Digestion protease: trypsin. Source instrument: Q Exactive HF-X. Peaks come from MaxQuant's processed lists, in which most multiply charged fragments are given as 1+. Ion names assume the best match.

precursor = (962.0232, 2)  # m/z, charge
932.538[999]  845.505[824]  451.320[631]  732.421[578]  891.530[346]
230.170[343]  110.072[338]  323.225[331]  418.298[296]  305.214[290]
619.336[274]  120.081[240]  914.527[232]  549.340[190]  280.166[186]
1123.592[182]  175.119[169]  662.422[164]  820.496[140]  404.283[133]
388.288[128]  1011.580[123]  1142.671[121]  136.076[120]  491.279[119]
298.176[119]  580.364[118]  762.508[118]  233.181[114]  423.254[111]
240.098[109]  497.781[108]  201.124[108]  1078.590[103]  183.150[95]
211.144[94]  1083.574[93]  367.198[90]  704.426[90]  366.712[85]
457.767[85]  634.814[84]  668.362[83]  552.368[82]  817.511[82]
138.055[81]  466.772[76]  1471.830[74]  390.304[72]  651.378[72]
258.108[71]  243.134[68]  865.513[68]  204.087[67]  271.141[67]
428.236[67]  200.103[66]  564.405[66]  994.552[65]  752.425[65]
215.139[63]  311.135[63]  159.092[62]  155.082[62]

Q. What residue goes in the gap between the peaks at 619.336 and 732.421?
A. The distance between the peaks is 113.085, which fits the residue mass of leucine or isoleucine (L/I), 113.084.

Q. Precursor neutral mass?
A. 1922.032 Da, which is the difference m/z − 1.00728 multiplied by 2.

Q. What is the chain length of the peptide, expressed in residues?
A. Residue count: 15.

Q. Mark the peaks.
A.
- 491.28: b2
- 619.34: b3
- 732.42: b4
- 845.51: b5
- 932.54: b6
- 1142.67: b8
- 1471.83: b11
- 914.53: b6-H2O
- 1011.58: b7-H2O
- 704.43: a4
- 817.51: a5
- 271.14: int. QAA
- 280.17: int. ISP-H2O
- 298.18: int. ISP
- 668.36: int. PLSLEQ
- 136.08: imm(Y)
- 305.21: intact tag

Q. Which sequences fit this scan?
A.
#1 [+304.2071]-GEQLISPLSLEQAAY | 0.99

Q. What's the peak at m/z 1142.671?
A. mz=1142.671; ion=b8; description=the first 8 residues (GEQLISPL), charge 1+

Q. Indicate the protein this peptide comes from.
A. Unconventional myosin-Ic (MYO1C, A0A9F2R652), residues 327 to 341.

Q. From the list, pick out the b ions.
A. b2, b3, b4, b5, b6, b8 and b11.

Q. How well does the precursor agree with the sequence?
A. Using the theoretical m/z of 962.0234, one obtains an error of -0.2 ppm.